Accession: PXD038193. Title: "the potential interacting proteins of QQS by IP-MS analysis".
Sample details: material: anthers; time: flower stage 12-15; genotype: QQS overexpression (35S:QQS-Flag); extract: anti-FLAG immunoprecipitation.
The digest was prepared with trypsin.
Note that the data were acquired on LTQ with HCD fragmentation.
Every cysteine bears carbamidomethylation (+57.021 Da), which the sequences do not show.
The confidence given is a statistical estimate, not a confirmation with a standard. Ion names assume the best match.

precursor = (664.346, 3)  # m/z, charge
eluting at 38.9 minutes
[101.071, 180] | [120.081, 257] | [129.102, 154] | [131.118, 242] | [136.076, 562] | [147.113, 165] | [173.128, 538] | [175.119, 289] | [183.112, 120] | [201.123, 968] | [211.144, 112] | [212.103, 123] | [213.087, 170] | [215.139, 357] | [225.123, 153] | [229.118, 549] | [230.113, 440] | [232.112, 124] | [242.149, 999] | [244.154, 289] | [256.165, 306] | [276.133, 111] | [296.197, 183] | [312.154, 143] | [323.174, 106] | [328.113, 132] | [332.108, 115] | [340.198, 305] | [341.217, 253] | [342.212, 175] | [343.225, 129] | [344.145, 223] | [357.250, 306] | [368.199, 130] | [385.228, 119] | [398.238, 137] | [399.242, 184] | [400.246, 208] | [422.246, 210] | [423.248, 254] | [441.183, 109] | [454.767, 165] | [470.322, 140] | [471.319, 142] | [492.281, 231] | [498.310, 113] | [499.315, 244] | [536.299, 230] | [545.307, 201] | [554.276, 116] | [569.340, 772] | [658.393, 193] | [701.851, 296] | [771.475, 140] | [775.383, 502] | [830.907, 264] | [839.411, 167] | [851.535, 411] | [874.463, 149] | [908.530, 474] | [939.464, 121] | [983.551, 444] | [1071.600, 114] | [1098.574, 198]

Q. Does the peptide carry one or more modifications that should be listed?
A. No, there is none to report.

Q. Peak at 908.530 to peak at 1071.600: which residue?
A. The spacing comes out at 163.070. That corresponds to tyrosine (Y), residue mass 163.063.

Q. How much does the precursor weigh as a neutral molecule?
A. The m/z less the proton mass (1.00728), all multiplied by 3, is 1990.016 Da.

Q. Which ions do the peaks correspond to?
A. {"y1+ +R": 175.119, "y5+": 569.340, "y8+ +PNK": 908.530, "y8++": 454.767, "y9+ +Y": 1071.600, "y9++": 536.299, "y12++ +SED": 701.851, "y13++ +F": 775.383, "y14++ +Q": 839.411, "y16++ +SL": 939.464, "b2+ +LS": 201.123, "y14-NH3++": 830.907, "b2-H2O+": 183.112, "b3-H2O+": 296.197, "a2+": 173.128, "int(SED)": 332.108, "int(PNK)": 340.198, "immonium Q": 101.071, "immonium F": 120.081, "immonium Y": 136.076}

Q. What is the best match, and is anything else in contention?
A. LSLQFSEDYPNKPPTVR
Confidence: 0.99
Also possible: none in contention